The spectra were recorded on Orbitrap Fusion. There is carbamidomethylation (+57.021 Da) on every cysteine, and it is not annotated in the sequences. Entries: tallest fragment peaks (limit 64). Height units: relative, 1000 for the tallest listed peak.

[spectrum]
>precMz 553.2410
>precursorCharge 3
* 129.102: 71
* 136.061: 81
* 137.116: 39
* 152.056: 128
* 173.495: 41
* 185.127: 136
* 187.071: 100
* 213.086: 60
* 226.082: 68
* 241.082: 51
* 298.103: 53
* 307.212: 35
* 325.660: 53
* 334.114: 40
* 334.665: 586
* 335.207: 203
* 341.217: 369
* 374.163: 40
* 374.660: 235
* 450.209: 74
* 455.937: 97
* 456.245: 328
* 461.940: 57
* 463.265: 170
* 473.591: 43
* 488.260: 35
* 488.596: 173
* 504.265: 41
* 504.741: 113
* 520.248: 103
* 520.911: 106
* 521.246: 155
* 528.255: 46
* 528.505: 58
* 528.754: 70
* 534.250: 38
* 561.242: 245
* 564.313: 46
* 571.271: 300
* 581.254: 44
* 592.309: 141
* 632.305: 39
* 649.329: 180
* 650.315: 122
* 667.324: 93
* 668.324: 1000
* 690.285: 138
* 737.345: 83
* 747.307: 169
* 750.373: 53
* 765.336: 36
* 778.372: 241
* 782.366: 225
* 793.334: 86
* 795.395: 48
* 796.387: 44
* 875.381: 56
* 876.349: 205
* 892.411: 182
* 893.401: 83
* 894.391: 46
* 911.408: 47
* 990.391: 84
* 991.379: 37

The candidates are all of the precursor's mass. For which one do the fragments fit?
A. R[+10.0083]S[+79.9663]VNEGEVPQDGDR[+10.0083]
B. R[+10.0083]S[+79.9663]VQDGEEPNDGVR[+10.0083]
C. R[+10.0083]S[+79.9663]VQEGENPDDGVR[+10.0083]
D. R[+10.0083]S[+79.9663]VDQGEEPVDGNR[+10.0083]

R[+10.0083]S[+79.9663]VQEGENPDDGVR[+10.0083], option C.

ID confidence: 0.99
Assigned peaks: 185.127 y1+, 341.217 y3+, 456.245 y4+, 571.271 y5+, 668.324 y6+, 334.665 y6++, 782.366 y7+, 911.408 y8+, 334.114 b2+, 561.242 b4+, 690.285 b5+, 747.307 b6+, 876.349 b7+, 990.391 b8+, 650.315 y6-H2O+, 325.660 y6-H2O++, 765.336 y7-NH3+, 893.401 y8-H2O+, 335.207 b3-H3PO4+, 463.265 b4-H3PO4+, 592.309 b5-H3PO4+, 649.329 b6-H3PO4+, 778.372 b7-H3PO4+, 892.411 b8-H3PO4+, 187.071 internal-EG, 213.086 internal-PD, 894.391 y8-H2O+ M+1, 991.379 b8+ M+1